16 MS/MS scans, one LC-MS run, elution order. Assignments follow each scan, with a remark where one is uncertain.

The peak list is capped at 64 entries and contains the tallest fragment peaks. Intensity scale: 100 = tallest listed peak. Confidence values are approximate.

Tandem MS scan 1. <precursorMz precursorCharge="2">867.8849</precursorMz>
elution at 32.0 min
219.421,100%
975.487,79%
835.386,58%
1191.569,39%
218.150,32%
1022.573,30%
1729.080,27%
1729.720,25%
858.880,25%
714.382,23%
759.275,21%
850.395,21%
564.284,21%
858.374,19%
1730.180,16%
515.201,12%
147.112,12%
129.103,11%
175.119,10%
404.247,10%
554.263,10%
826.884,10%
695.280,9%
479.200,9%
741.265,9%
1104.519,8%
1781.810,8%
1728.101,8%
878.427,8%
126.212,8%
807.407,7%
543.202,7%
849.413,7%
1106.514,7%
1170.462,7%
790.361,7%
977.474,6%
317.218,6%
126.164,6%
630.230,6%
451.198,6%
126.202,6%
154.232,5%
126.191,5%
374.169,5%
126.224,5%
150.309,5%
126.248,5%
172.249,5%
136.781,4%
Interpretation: SNM[Oxidation]GHSEPASGVC[Carbamidomethyl]SVAK picked at isotope +1, probability 0.99
Chemical formula: C68H112N22O27S2
Precursor neutral mass: 1733.755 Da (M+1 peak)
Order not fixed by the main ion series: S1-H5, S10-V12
Explained peaks:
| m/z | ion |
|---|---|
| 975.487 | y10 |
| 835.386 | parent-CH4SO++ |
| 1191.569 | y12 |
| 218.150 | y2 |
| 858.880 | parent-NH3++ |
| 759.275 | b7 |
| 564.284 | y5 |
| 858.374 | parent-H2O++ |
| 515.201 | a5 |
| 147.112 | y1 |
| 129.103 | y1-H2O |
| 404.247 | y4 |
| 479.200 | b5-CH4SO |
| 741.265 | b7-H2O |
| 1104.519 | y11 |
| 878.427 | y9 |
| 807.407 | y8 |
| 543.202 | b5 |
| 1170.462 | b12 |
| 790.361 | y8-NH3 |
| 317.218 | y3 |
| 630.230 | b6 |

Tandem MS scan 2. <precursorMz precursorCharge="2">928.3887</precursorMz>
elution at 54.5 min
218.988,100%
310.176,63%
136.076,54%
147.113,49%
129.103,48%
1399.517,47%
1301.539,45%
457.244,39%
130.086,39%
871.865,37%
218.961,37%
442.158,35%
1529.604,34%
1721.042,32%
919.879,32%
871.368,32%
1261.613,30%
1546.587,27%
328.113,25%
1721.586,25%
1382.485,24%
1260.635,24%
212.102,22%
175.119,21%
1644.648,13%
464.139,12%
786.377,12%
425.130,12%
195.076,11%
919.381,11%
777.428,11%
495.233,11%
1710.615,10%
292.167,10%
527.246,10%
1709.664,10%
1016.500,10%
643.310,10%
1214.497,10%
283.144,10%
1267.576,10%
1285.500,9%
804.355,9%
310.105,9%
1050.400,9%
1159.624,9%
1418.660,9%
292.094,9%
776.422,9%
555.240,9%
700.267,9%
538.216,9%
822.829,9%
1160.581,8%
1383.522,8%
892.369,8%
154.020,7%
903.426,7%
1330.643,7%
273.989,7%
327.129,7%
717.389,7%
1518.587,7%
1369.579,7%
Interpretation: NPDDISQEEYGEFYK + a sodium ion in place of a proton (+21.982 Da) (site open), probability 0.90
Precursor neutral mass: 1854.763 Da
Explained peaks:
| m/z | ion |
|---|---|
| 310.176 | y2 |
| 136.076 | immonium Y |
| 147.113 | y1 |
| 129.103 | y1-H2O |
| 1399.517 | b12 |
| 1301.539 | y10 |
| 457.244 | y3 |
| 130.086 | y1-NH3 |
| 871.865 | y14++ isotope |
| 442.158 | b4 |
| 919.879 | parent-NH3++ |
| 871.368 | y14++ |
| 1546.587 | b13 |
| 328.113 | int PDD |
| 1382.485 | b12-NH3 |
| 212.102 | b2 |
| 1644.648 | y13 |
| 425.130 | b4-NH3 |
| 195.076 | b2-NH3 |
| 919.381 | parent-H2O++ |
| 292.167 | y2-H2O |
| 527.246 | a5 |
| 1709.664 | b14 |
| 643.310 | y5 |
| 1214.497 | y9 |
| 310.105 | b3-NH3 |
| 1050.400 | b9 |
| 555.240 | b5 |
| 538.216 | b5-NH3 |
| 822.829 | y13++ |
| 327.129 | b3 |

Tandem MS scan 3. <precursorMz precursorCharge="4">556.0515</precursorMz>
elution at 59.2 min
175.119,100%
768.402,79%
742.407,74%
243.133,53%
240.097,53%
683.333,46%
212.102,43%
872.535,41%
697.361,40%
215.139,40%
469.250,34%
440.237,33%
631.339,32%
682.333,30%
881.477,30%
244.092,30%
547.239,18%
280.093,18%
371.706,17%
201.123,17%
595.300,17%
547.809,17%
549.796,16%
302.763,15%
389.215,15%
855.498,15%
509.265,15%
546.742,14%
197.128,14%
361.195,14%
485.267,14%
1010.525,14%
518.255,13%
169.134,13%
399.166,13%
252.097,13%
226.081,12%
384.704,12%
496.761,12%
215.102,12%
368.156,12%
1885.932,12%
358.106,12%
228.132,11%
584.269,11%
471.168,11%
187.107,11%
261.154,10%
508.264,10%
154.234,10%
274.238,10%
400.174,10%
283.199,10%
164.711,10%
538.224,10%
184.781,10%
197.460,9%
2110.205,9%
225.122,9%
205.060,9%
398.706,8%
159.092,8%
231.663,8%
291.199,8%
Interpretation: KK[Carbamidomethyl]LEADINELEIALDHANK, probability 0.40 or K[Carbamidomethyl]KLEADINELEIALDHANK, probability 0.30
Precursor neutral mass: 2220.177 Da
Explained peaks (top candidate):
| m/z | ion |
|---|---|
| 768.402 | y7 |
| 742.407 | b6 |
| 697.361 | y6 |
| 469.250 | y4 |
| 881.477 | y8 |
| 371.706 | b6++ |
| 549.796 | b9++ |
| 855.498 | b7 |
| 485.267 | b8++ |
| 1010.525 | y9 |
| 384.704 | y7++ |
| 496.761 | y9-H2O++ |
| 584.269 | y5 |
| 261.154 | y2 |

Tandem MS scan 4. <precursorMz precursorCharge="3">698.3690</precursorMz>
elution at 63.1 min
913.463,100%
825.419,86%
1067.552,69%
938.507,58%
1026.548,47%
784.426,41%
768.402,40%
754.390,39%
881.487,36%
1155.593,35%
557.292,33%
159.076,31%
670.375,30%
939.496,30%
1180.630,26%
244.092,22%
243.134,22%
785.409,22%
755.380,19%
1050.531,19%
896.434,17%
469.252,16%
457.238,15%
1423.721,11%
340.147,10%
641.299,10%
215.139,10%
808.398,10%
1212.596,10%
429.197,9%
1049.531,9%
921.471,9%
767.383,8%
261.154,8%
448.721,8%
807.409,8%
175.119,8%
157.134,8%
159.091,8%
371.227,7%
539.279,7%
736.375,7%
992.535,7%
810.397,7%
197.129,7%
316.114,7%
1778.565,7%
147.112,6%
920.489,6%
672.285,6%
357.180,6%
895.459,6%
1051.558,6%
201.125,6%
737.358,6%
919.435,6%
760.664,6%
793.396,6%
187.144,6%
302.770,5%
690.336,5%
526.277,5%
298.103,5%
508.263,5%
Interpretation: KLEADINELEIALDH[Carbamidomethyl]ANK, probability 0.60 or KLEADINELEIALD[Carbamidomethyl]HANK, probability 0.10
Precursor neutral mass: 2092.085 Da
Explained peaks (top candidate):
| m/z | ion |
|---|---|
| 913.463 | b8 |
| 825.419 | y7 |
| 1067.552 | y9 |
| 938.507 | y8 |
| 1026.548 | b9 |
| 784.426 | b7 |
| 754.390 | y6 |
| 1155.593 | b10 |
| 557.292 | b5 |
| 670.375 | b6 |
| 1180.630 | y10 |
| 244.092 | int NE |
| 243.134 | int LE |
| 1050.531 | y9-NH3 |
| 896.434 | b8-NH3 |
| 457.238 | b8++ |
| 1423.721 | y12 |
| 641.299 | y5 |
| 215.139 | int LE-CO |
| 808.398 | y7-NH3 |
| 429.197 | int LEAD |
| 1049.531 | y9-H2O |
| 921.471 | y8-NH3 |
| 767.383 | b7-NH3 |
| 261.154 | y2 |
| 448.721 | b8-NH3++ |
| 807.409 | y7-H2O |
| 371.227 | b3 |
| 539.279 | b5-H2O |
| 736.375 | y6-H2O |
| 316.114 | int EAD |
| 147.112 | y1 |
| 920.489 | y8-H2O |
| 357.180 | int INE |
| 895.459 | b8-H2O |
| 737.358 | y6-NH3 |
| 526.277 | y4 |
| 298.103 | int EAD-H2O |
| 508.263 | y4-H2O |

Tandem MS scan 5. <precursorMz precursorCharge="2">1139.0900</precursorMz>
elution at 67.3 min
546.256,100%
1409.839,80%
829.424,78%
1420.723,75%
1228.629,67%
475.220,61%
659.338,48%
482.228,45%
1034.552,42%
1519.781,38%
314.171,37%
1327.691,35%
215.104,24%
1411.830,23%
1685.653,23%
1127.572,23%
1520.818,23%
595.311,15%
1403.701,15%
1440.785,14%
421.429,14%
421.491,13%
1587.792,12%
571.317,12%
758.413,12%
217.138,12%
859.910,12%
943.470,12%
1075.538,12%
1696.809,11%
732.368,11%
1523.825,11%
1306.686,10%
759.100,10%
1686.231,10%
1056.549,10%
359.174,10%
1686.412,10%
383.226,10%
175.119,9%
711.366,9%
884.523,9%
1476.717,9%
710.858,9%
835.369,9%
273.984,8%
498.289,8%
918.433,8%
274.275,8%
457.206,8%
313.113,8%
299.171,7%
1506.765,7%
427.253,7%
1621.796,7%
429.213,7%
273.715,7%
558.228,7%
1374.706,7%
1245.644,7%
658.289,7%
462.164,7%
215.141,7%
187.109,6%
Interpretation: IMNESLM[Oxidation]LVTALNPHIGYDK picked at isotope +2, probability 0.90
Chemical formula: C100H163N25O31S2
Precursor neutral mass: 2276.165 Da (M+2 peak)
Order not fixed by the main ion series: I1-N3, E4-L6, G17-K20
Explained peaks:
| m/z | ion |
|---|---|
| 829.424 | y7 |
| 1228.629 | y11 |
| 482.228 | y4 |
| 1327.691 | y12 |
| 1127.572 | y10 |
| 595.311 | y5 |
| 1440.785 | y13 |
| 1587.792 | y14 |
| 217.138 | a2 |
| 943.470 | y8 |
| 732.368 | y6 |
| 1523.825 | y14-CH4SO |
| 1056.549 | y9 |
| 359.174 | b3 |
| 835.369 | b7 |
| 299.171 | int ALN |
| 558.228 | b5-NH3 |
| 462.164 | int MNES |

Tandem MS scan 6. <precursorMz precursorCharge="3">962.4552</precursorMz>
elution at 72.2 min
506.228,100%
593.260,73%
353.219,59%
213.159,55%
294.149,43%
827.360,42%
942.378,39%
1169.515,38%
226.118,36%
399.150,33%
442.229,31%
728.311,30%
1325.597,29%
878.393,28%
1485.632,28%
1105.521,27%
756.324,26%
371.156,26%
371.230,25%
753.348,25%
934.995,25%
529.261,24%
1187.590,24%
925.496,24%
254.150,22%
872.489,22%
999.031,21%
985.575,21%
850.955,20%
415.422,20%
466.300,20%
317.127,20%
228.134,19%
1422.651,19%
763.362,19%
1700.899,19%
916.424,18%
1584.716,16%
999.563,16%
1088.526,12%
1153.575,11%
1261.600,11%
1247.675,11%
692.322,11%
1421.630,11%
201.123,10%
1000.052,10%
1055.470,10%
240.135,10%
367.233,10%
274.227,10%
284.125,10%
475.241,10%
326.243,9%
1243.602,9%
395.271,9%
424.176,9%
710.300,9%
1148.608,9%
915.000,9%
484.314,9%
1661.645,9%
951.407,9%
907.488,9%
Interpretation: VIISAPSADAPMFVC[Carbamidomethyl]GVNLDAYSPDM[Oxidation]K picked at isotope +1, probability 0.99
Chemical formula: C126H198N30O41S3
Precursor neutral mass: 2884.344 Da (M+1 peak)
Order not fixed by the main ion series: V1-I2, S4-A5, P6-A10, P11-M12, G16-V17, P24-D25, M26-K27
Explained peaks:
| m/z | ion |
|---|---|
| 506.228 | y4 |
| 593.260 | y5 |
| 213.159 | b2 |
| 294.149 | y2 |
| 827.360 | y7 |
| 942.378 | y8 |
| 1169.515 | y10 |
| 442.229 | y4-CH4SO |
| 1325.597 | y12 |
| 878.393 | y8-CH4SO |
| 1485.632 | y13 |
| 1105.521 | y10-CH4SO |
| 756.324 | y6 |
| 371.156 | int PSAD |
| 529.261 | y5-CH4SO |
| 925.496 | b10 |
| 466.300 | b5-H2O |
| 317.127 | int VC[Carbamidomethyl]G |
| 228.134 | int NL |
| 763.362 | y7-CH4SO |
| 1584.716 | y14 |
| 1153.575 | b12 |
| 1261.600 | y12-CH4SO |
| 692.322 | y6-CH4SO |
| 1421.630 | y13-CH4SO |
| 201.123 | int IS |
| 1055.470 | y9 |
| 284.125 | int DAP |
| 326.243 | b3 |
| 395.271 | b4-H2O |
| 484.314 | b5 |
| 907.488 | b10-H2O |

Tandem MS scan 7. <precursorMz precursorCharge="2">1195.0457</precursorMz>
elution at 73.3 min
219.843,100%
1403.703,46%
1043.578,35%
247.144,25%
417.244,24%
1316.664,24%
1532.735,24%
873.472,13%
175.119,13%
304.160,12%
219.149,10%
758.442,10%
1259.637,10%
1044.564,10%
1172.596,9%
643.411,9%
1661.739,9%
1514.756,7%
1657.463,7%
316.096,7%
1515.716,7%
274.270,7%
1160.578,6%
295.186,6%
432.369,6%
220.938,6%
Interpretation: FVFEGM[Oxidation]EESGSEGLDDLLLER picked at isotope +1, probability 0.99
Chemical formula: C103H158N24O39S
Precursor neutral mass: 2388.077 Da (M+1 peak)
Order not fixed by the main ion series: F1-V2, F3-E7, G13-L14
Explained peaks:
| m/z | ion |
|---|---|
| 1403.703 | y13 |
| 1043.578 | y9 |
| 247.144 | b2 |
| 417.244 | y3 |
| 1316.664 | y12 |
| 1532.735 | y14 |
| 873.472 | y7 |
| 175.119 | y1 |
| 304.160 | y2 |
| 219.149 | a2 |
| 758.442 | y6 |
| 1259.637 | y11 |
| 1172.596 | y10 |
| 643.411 | y5 |
| 1514.756 | y14-H2O |
| 1515.716 | y14-NH3 |

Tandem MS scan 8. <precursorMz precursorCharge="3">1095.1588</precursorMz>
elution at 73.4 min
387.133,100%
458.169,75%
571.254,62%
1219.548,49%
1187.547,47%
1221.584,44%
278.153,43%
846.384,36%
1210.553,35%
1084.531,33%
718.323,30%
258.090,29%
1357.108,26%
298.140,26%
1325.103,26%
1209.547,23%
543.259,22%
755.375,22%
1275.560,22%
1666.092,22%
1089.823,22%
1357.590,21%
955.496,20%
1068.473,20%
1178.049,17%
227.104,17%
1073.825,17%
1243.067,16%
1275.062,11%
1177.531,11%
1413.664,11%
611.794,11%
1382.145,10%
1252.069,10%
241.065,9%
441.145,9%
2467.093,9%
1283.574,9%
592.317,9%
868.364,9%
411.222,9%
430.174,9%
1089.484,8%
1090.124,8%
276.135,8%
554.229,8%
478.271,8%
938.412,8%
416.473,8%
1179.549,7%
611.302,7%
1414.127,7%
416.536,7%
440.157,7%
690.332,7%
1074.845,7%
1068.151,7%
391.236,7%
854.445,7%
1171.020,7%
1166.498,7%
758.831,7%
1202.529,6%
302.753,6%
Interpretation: C[Carbamidomethyl]PEALFQPSFLGM[Oxidation]ESC[Carbamidomethyl]GIHETVYNSIMK + a sodium ion in place of a proton (+21.982 Da) (site open), probability 0.90
Precursor neutral mass: 3282.455 Da
Explained peaks:
| m/z | ion |
|---|---|
| 387.133 | b3 |
| 458.169 | b4 |
| 571.254 | b5 |
| 1219.548 | y21++ |
| 1187.547 | y21-CH4SO++ |
| 1221.584 | y10 |
| 278.153 | y2 |
| 846.384 | b7 |
| 1210.553 | y21-H2O++ |
| 1084.531 | y9 |
| 718.323 | b6 |
| 258.090 | b2 |
| 1357.108 | y23++ |
| 298.140 | int PEA |
| 1325.103 | y23-CH4SO++ |
| 543.259 | a5 |
| 755.375 | y6 |
| 1275.560 | y22-NH3++ isotope |
| 1089.823 | parent-NH3+++ isotope |
| 955.496 | y8 |
| 227.104 | int PE |
| 1073.825 | parent-CH4SO+++ |
| 1275.062 | y22-NH3++ |
| 1177.531 | b10 |
| 1413.664 | y24++ |
| 1283.574 | y22++ |
| 592.317 | y5 |
| 411.222 | int PEAL |
| 430.174 | a4 |
| 1089.484 | parent-NH3+++ |
| 276.135 | int FQ |
| 478.271 | y4 |
| 611.302 | y10++ |
| 440.157 | b4-H2O |
| 690.332 | a6 |
| 391.236 | y3 |
| 854.445 | y7 |
| 1171.020 | y20++ |

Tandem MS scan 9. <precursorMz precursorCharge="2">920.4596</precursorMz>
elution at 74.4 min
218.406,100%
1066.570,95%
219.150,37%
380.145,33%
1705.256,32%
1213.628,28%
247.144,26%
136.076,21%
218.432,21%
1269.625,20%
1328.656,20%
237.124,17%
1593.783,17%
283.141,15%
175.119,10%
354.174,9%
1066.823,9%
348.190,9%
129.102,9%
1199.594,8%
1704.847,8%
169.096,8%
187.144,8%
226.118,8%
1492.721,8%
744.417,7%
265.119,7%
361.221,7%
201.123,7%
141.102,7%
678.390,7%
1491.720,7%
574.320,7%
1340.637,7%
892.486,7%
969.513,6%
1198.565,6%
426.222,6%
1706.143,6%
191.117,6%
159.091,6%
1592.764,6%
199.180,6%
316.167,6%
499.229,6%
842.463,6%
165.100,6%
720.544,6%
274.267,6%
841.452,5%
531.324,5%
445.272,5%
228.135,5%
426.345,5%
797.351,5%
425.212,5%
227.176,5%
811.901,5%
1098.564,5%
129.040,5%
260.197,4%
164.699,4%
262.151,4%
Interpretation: FVTYDFPQYFAVVSR picked at isotope +1, probability 0.99
Chemical formula: C90H123N19O23
Precursor neutral mass: 1838.905 Da (M+1 peak)
Order not fixed by the main ion series: F1-V2, A11-V12
Explained peaks:
| m/z | ion |
|---|---|
| 1066.570 | y9 |
| 219.150 | a2 |
| 380.145 | int TYD |
| 1213.628 | y10 |
| 247.144 | b2 |
| 136.076 | immonium Y |
| 1328.656 | y11 |
| 175.119 | y1 |
| 348.190 | b3 |
| 1492.721 | y12 isotope |
| 361.221 | y3 |
| 678.390 | y6 |
| 1491.720 | y12 |
| 969.513 | y8 |
| 1592.764 | y13 |
| 841.452 | y7 |
| 531.324 | y5 |
| 262.151 | y2 |

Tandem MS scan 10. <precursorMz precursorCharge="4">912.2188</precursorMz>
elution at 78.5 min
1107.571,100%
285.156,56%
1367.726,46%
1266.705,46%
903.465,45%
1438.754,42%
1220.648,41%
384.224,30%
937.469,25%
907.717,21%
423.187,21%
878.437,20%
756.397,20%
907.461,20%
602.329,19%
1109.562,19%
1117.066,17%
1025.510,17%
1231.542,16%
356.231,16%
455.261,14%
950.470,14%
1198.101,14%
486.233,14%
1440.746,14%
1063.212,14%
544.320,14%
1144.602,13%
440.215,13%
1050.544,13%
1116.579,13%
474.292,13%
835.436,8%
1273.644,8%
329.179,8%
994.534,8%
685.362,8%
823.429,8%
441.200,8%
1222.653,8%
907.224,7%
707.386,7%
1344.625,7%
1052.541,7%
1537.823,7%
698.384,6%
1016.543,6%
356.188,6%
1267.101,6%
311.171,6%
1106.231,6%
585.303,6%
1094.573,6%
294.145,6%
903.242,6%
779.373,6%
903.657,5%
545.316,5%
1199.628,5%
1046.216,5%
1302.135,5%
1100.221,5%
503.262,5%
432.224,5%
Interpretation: QSLQLTELQAHYEDVQRQLQATLDQYAVAQR picked at isotope +2, probability 0.75 or QSLQ[Deamidated]LTELQAHYEDVQRQLQATLDQYAVAQR picked at isotope +1, probability 0.10
Precursor neutral mass: 3644.846 Da (M+2 peak)
Explained peaks (top candidate):
| m/z | ion |
|---|---|
| 1107.571 | y19-H2O++ |
| 907.717 | parent-NH3++++ isotope |
| 878.437 | b15++ |
| 907.461 | parent-NH3++++ |
| 1025.510 | y26+++ |
| 950.470 | y8 |
| 1198.101 | y20++ |
| 1063.212 | y27+++ |
| 544.320 | y5 |
| 440.215 | b4-NH3 |
| 1116.579 | y19++ |
| 835.436 | y7 |
| 329.179 | b3 |
| 994.534 | y17++ |
| 907.224 | parent-H2O++++ |
| 707.386 | y6 |
| 311.171 | b3-H2O |
| 1094.573 | b10-H2O |
| 1302.135 | y22++ |

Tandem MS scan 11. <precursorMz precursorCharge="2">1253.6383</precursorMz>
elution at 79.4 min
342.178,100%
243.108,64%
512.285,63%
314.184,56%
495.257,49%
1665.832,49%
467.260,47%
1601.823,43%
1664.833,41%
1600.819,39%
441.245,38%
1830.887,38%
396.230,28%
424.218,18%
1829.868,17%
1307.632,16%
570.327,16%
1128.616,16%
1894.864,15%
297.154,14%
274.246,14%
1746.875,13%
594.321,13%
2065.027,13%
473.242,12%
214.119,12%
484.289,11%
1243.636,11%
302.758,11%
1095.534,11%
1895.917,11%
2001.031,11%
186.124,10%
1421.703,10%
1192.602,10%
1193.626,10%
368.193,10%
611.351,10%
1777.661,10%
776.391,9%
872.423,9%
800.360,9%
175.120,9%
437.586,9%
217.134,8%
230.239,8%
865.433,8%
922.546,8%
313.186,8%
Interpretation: GANVVAVNDPFIDVNYM[Oxidation]VYLFK picked at isotope +2, probability 0.70 or GANVVAVN[Deamidated]DPFIDVNYM[Oxidation]VYLFK picked at isotope +1, probability 0.15
Precursor neutral mass: 2505.262 Da (M+2 peak)
Explained peaks (top candidate):
| m/z | ion |
|---|---|
| 342.178 | b4 |
| 243.108 | b3 |
| 512.285 | b6 |
| 314.184 | a4 |
| 495.257 | b6-NH3 |
| 1665.832 | y13 isotope |
| 1664.833 | y13 |
| 441.245 | b5 |
| 424.218 | b5-NH3 |
| 1307.632 | y10 |
| 570.327 | y4 |
| 594.321 | b7-NH3 |
| 473.242 | int DPFI |
| 214.119 | int NV |
| 484.289 | a6 |
| 1243.636 | parent-H2O++ |
| 186.124 | int NV-CO |
| 1192.602 | y9 |
| 611.351 | b7 |
| 313.186 | int NVV |

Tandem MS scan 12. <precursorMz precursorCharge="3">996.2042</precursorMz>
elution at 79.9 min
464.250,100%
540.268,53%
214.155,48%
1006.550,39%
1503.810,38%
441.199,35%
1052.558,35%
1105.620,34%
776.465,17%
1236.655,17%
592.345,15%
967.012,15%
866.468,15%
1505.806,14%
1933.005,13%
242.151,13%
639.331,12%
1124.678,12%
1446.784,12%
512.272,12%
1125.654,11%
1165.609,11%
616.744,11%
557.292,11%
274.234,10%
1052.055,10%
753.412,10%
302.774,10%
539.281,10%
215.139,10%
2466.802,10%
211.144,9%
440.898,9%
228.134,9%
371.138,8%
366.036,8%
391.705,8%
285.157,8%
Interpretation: QITDVVNIGIGGSDLGPLMVTEALKPYGK picked at isotope +1, probability 0.95
Chemical formula: C133H221N33O42S
Precursor neutral mass: 2985.591 Da (M+1 peak)
Order not fixed by the main ion series: Q1-I2, T3-V5, N7-I8, G9-I10, G11-S13, D14-L15, P17-L18, T21-E22, A23-L24, P26-K29
Explained peaks:
| m/z | ion |
|---|---|
| 464.250 | y4 |
| 540.268 | b5-NH3 |
| 214.155 | a2 |
| 1006.550 | y9 |
| 1503.810 | y14 |
| 441.199 | b4-NH3 |
| 1052.558 | y21++ isotope |
| 1105.620 | y10 |
| 776.465 | y7 |
| 1236.655 | y11 |
| 592.345 | y5 |
| 967.012 | y19++ |
| 866.468 | y16++ |
| 1933.005 | y19 |
| 242.151 | b2 |
| 639.331 | b6-NH3 |
| 1446.784 | y13 |
| 1165.609 | y23++ |
| 557.292 | b5 |
| 1052.055 | y21++ |
| 539.281 | b5-H2O |
| 215.139 | int IT |
| 211.144 | int PL |
| 228.134 | int NI |
| 285.157 | int NIG |

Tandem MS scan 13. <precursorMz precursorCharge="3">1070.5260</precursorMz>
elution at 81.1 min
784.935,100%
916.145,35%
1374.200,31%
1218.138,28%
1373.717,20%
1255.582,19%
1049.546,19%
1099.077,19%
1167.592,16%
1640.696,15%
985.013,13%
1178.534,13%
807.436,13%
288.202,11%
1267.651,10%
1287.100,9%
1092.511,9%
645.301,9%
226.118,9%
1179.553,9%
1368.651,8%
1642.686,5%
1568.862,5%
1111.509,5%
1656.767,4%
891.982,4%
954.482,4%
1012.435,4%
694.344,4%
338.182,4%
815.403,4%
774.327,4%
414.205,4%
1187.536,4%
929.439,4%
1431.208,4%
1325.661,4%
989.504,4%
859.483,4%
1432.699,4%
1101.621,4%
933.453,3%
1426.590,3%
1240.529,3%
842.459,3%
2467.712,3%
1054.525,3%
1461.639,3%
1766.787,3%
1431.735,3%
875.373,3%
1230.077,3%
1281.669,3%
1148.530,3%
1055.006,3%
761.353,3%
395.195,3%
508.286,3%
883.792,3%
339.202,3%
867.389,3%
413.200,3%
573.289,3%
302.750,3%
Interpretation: AFEDPDVTHVEGEVDPVRDLEIISEELR picked at isotope +1, probability 0.99
Chemical formula: C139H218N36O51
Precursor neutral mass: 3208.556 Da (M+1 peak)
Order not fixed by the main ion series: A1-E3, P5-D6, G12-E13, P16-D19, L20-E21, I22-E26, L27-R28
Explained peaks:
| m/z | ion |
|---|---|
| 784.935 | y13++ |
| 1218.138 | y21++ |
| 1373.717 | y24++ |
| 1049.546 | y18++ |
| 1099.077 | y19++ |
| 1167.592 | y20++ |
| 1640.696 | b15 |
| 985.013 | y17++ |
| 288.202 | y2 |
| 1267.651 | y22++ |
| 1568.862 | y13 |
| 1111.509 | b10 |
| 891.982 | y15++ |
| 954.482 | y25+++ |
| 1012.435 | b9 |
| 338.182 | int VTH |
| 774.327 | b7 |
| 1431.208 | y25++ |
| 859.483 | y7 |
| 1101.621 | y9 |
| 1426.590 | b13 |
| 1240.529 | b11 |
| 842.459 | y14++ |
| 875.373 | b8 |
| 413.200 | int PDVT |

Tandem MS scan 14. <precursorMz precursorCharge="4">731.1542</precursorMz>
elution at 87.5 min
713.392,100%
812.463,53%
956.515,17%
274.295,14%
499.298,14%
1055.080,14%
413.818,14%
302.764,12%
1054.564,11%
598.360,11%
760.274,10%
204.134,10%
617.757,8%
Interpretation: RTGAIVDVPVGDELLGRVVDALGNAIDGK picked at isotope +2, probability 0.60
Precursor neutral mass: 2920.588 Da (M+2 peak)
Explained peaks:
| m/z | ion |
|---|---|
| 713.392 | b7 |
| 812.463 | b8 |
| 956.515 | y19++ |
| 499.298 | b5 |
| 1054.564 | y21++ |
| 598.360 | b6 |
| 204.134 | y2 |

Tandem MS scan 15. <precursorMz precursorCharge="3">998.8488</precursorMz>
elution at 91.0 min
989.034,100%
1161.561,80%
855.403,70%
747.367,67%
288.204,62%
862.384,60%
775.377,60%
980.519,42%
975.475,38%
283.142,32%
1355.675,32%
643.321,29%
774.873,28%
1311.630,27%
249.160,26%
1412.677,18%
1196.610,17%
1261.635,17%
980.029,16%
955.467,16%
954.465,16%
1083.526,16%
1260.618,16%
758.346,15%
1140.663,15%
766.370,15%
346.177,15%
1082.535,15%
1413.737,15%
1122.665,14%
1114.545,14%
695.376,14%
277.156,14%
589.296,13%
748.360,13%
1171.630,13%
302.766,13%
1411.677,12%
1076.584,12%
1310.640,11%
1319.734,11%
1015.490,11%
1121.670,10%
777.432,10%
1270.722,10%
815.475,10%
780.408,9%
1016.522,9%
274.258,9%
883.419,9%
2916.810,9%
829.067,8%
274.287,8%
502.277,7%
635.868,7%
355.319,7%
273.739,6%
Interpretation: YLSLPLQENIVQATYVWIDGTGEDLR picked at isotope +1, probability 0.90
Chemical formula: C136H209N33O43
Precursor neutral mass: 2993.525 Da (M+1 peak)
Order not fixed by the main ion series: Y1-L2, S3-Q7, E8-I10, Q12-Y15, G20-T21, G22-D24, L25-R26
Explained peaks:
| m/z | ion |
|---|---|
| 1161.561 | y10 |
| 747.367 | y7 |
| 288.204 | y2 |
| 862.384 | y8 |
| 975.475 | y9 |
| 249.160 | a2 |
| 1260.618 | y11 |
| 346.177 | b3-H2O |
| 695.376 | int PLQENI |
| 277.156 | b2 |
| 589.296 | y5 |
| 1171.630 | b10 |
| 1270.722 | b11 |
| 815.475 | b7 |
| 1016.522 | y18-H2O++ |

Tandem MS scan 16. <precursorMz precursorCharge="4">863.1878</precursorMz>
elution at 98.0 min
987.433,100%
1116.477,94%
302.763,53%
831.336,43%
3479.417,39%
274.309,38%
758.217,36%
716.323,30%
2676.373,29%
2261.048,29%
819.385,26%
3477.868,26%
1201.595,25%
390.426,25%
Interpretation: AQIVGGGAPEIEMALQLAALAQTVEGVDAYC[Carbamidomethyl]FR picked at isotope +1, probability 0.55
Precursor neutral mass: 3448.722 Da (M+1 peak)
Explained peaks:
| m/z | ion |
|---|---|
| 987.433 | y8 |
| 1116.477 | y9 |
| 831.336 | y6 |
| 716.323 | y5 |

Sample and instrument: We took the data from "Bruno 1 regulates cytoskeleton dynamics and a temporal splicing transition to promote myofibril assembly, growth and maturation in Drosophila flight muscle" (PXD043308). This sample is of Drosophila melanogaster origin. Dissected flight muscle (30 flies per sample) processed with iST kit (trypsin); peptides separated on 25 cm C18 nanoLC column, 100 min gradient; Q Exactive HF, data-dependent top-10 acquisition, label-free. Recorded for this sample: material: flight muscle. For digestion, trypsin was used. Instrument = Q Exactive HF; fragmentation = HCD.